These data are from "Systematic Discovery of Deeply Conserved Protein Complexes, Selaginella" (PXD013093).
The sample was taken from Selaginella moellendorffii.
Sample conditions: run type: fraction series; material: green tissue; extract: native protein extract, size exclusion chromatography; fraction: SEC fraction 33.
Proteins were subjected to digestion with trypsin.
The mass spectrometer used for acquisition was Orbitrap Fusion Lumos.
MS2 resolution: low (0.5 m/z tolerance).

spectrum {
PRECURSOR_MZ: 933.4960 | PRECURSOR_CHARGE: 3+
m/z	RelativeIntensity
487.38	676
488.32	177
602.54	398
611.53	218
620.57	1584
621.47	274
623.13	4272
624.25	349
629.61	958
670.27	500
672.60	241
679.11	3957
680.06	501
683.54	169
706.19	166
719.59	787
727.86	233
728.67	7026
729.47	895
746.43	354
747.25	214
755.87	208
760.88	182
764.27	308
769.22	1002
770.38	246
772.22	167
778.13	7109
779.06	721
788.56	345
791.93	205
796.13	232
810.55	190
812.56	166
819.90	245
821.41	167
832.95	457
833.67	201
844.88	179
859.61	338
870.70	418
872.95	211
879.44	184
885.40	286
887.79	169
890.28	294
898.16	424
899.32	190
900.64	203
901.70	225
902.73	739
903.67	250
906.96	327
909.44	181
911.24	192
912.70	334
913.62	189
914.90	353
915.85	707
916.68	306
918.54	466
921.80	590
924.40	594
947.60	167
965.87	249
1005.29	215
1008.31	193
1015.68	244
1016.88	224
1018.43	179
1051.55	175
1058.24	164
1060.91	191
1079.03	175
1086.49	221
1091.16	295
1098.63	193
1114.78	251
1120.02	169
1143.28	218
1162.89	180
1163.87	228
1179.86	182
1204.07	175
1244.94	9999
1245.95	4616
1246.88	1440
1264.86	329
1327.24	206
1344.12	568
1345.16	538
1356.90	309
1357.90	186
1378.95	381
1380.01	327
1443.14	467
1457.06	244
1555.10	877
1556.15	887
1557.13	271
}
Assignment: RPEWNSDTVTAVVVPPYLNSLDVVK
Probability correct: 0.45
Runners-up: RPEWNSDTVTAVVVPPYINSLDVVK, 0.45
The sequence fits with Ile and with Leu.
Ion assignments, taking the likeliest candidate:
| m/z | ion |
|---|---|
| 1244.94 | y11 |
| 778.13 | b14^2 |
| 728.67 | b13^2 |
| 1245.95 | y11 13C |
| 623.13 | y11^2 |
| 679.11 | b12^2 |
| 620.57 | b11-18^2 |
| 769.22 | b14-18^2 |
| 629.61 | b11^2 |
| 1556.15 | b14 13C |
| 1555.10 | b14 |
| 1344.12 | y12 |
| 1345.16 | y12 13C |
| 1443.14 | y13 |
| 1356.90 | b12 |
| 672.60 | y12^2 |
| 1357.90 | b12 13C |